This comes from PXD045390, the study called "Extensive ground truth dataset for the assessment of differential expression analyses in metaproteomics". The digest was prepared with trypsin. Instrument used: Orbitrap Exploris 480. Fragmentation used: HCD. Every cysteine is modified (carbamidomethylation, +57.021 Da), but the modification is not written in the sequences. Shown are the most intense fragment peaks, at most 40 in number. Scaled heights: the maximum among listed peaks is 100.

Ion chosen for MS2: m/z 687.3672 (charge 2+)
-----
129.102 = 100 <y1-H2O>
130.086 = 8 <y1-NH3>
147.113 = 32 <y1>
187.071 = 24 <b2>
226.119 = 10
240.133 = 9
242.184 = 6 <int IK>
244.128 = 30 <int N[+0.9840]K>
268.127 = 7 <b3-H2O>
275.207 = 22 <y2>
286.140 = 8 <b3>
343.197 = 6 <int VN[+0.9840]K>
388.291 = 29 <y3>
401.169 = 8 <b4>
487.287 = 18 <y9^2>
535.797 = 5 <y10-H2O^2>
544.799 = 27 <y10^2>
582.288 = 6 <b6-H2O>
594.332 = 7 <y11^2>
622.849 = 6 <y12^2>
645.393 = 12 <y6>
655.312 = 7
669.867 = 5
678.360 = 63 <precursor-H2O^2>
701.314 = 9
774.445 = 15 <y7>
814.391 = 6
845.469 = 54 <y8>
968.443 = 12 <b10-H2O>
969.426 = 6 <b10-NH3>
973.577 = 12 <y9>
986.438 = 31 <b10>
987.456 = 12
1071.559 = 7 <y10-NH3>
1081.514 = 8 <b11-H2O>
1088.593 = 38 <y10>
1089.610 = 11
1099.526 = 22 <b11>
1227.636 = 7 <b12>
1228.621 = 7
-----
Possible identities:
1) EGVN[+0.9840]KAEAADIKK (secure)
Modified residues: deamidation on N4; Monoisotopic mass: 1372.7198 Da; Error: +0.0 ppm; Observed mass: 1372.720 Da; Residues whose order the peaks leave open: A8-D10